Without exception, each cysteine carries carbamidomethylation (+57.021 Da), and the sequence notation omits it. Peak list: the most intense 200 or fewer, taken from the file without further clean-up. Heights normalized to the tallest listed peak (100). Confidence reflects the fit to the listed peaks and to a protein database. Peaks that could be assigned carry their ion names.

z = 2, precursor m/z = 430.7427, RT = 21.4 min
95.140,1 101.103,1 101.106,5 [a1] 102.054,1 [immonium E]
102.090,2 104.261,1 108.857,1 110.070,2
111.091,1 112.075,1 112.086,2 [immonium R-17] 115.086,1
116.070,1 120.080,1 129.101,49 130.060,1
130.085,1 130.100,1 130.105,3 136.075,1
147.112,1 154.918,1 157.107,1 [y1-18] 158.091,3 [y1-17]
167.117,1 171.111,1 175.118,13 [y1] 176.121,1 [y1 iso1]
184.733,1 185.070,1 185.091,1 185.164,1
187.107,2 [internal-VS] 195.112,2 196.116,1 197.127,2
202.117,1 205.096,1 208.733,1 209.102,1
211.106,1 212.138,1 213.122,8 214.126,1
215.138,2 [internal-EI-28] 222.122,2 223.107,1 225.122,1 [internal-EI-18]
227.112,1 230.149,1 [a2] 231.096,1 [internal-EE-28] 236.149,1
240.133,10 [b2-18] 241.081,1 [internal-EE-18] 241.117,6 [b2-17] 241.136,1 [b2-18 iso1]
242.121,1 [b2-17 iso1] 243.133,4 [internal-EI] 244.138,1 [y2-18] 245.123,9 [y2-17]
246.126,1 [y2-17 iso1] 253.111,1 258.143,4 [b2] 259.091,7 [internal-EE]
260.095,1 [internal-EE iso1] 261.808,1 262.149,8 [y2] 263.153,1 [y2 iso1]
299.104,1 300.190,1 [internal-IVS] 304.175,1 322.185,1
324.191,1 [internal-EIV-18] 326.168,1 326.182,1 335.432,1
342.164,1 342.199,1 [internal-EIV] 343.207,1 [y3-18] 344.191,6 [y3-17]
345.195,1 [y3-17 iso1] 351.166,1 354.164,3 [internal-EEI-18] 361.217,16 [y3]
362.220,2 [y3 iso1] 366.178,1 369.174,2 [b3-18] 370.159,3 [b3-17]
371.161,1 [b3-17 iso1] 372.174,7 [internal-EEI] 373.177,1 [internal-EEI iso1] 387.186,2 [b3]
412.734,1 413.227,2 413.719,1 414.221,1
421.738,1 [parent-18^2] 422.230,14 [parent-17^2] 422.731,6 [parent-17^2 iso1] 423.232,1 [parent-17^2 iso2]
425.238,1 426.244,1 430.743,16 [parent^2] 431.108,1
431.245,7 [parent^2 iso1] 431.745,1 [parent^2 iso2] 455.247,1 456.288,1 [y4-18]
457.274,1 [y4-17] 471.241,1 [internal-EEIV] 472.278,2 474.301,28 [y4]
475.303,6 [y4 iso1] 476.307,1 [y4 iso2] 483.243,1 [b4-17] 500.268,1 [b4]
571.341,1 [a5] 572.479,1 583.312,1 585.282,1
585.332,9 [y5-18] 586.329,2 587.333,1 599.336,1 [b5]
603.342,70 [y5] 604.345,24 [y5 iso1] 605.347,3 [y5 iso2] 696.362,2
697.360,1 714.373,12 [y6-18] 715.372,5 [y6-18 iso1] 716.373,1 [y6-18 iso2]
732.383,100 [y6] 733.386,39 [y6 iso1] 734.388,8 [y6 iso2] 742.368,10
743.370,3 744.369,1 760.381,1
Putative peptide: KEEIVSR
P(correct): 0.99
Chemical formula: C36H65N11O13
Precursor error: -6.4 ppm
Share of listed intensity explained: 79%
Bonds covered: 6 of 6
Protein: Nicotinamide phosphoribosyltransferase (Fjoh_0745, A5FLZ1)
Protein positions: 289-295
Species: Flavobacterium johnsoniae
Observed mass: 859.471 Da

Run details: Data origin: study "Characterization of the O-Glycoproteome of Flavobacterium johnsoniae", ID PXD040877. Organism(s): Flavobacterium johnsoniae UW101. The sample: strain: UW101; material: soluble fraction; extract: SDS-PAGE gel bands, trypsin digest. Proteins were digested with trypsin. Mass spectrometer: Orbitrap Fusion Lumos.